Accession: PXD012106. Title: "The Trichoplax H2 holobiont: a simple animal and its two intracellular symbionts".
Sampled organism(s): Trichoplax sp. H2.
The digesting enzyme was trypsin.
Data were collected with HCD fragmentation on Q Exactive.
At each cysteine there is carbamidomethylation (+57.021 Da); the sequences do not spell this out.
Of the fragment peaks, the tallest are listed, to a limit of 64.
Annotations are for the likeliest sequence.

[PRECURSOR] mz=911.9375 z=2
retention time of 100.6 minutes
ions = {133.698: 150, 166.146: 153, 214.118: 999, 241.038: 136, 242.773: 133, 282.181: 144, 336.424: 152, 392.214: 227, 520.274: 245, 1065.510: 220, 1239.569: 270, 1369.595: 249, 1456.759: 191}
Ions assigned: 392.214 y4, 520.274 y6 +GA, 1065.510 y11, 1239.569 y13 +SS, 214.118 b2 +VN
Best match: VNIQESSSSEEIGASSAK
Estimated confidence: strong, 90%
Modifications: none
Formula: C73H123N21O33
Monoisotopic mass: 1821.8592 Da
Precursor error: +0.7 ppm
Explained intensity: 60%
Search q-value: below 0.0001
From protein: Sec1 family domain-containing protein 1 (TRIADDRAFT_57033, B3S0F8)
Residues: 265-282